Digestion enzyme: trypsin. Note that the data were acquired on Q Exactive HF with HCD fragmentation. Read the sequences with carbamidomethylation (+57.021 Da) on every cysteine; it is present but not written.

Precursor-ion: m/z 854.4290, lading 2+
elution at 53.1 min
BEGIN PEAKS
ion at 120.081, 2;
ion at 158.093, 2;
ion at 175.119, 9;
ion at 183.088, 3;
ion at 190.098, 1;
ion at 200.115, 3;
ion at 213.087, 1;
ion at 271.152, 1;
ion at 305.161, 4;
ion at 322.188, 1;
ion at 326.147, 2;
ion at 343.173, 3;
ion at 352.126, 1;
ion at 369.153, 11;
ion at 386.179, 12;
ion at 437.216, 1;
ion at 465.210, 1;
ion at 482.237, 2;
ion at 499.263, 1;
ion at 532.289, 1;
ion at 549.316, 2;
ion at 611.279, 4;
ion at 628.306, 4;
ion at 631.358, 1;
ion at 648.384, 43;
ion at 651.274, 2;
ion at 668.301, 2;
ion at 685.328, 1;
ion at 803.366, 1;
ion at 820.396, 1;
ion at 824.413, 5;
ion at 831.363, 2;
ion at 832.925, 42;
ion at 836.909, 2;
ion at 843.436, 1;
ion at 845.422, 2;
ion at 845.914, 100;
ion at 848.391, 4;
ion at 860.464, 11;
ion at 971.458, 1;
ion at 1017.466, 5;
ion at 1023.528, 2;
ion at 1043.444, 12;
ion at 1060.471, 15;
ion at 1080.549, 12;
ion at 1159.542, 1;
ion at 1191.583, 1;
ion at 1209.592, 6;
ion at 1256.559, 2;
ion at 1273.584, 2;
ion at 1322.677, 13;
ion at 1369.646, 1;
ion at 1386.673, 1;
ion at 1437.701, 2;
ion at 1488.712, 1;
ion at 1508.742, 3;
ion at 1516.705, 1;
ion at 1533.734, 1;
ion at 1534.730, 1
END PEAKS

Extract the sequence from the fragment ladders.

Precursor record: m/z 854.4290 | charge 2+ | neutral mass 1706.843 Da.

Starting from water plus a proton (19.018), the y series reads from the C-terminus:
y1 175.119: +156.101 = R
y2 322.188: +147.069 = F
y? 549.316: +227.128 = a gap consistent with A + R, or L/I + N, or Q + V
y? 648.384: +99.068 = V
y? 860.464: +212.080 = a gap consistent with D + P
y? 1023.528: +163.064 = Y
y? 1080.549: +57.021 = G
y? 1209.592: +129.043 = E
y? 1322.677: +113.085 = L/I
y? 1437.701: +115.024 = D
y? 1508.742: +71.041 = A
From the final y ion to the whole peptide (MH+): 199.11 = a gap consistent with A + Q

b ions in order from the N-terminus, measured from a proton (1.007):
b? 200.115: +199.108 = a gap consistent with A + Q
b? 271.152: +71.037 = A
b? 386.179: +115.027 = D
b? 499.263: +113.084 = L/I
b? 628.306: +129.043 = E
b? 685.328: +57.022 = G
b? 848.391: +163.063 = Y
b? 1060.471: +212.080 = a gap consistent with D + P
b? 1159.542: +99.071 = V
b? 1273.584: +114.042 = perhaps N, or G + G
b? 1386.673: +113.089 = L/I
b? 1533.734: +147.061 = F
Step from the last b ion to MH+ less water: 156.11 = R

Partial sequence: {199.108}ADLEGY{212.080}V{114.042}LFR. Each L may be isoleucine.

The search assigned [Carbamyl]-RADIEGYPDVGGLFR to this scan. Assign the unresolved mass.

The gap of 199.108 is [Carbamyl]-R, calculated 199.107.
The gap of 212.080 is PD, calculated 212.080.
The gap of 114.042 is GG, calculated 114.043.
Whole peptide: calculated 1706.838 Da, measured 1706.843.

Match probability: 0.85
Explained peaks:
845.914 → parent-NH3++
648.384 → y6
1060.471 → b9
1322.677 → y12
1043.444 → b9-NH3
1080.549 → y10
386.179 → b3
860.464 → y8
369.153 → b3-NH3
175.119 → y1
1209.592 → y11
848.391 → b7
305.161 → y2-NH3
628.306 → b5
611.279 → b5-NH3
200.115 → b1
1508.742 → y14
549.316 → y5
120.081 → F immonium
831.363 → b7-NH3
1273.584 → b12
1023.528 → y9
482.237 → b4-NH3
158.093 → y1-NH3
1256.559 → b12-NH3
668.301 → b6-NH3
845.422 → parent-H2O++
1437.701 → y13
1369.646 → b13-NH3
685.328 → b6
843.436 → y8-NH3
499.263 → b4
1534.730 → b14 iso1
631.358 → y6-NH3
1516.705 → b14-NH3
1533.734 → b14
271.152 → b2
1191.583 → y11-H2O
1386.673 → b13
322.188 → y2
820.396 → a7
213.087 → int PD
1159.542 → b10
532.289 → y5-NH3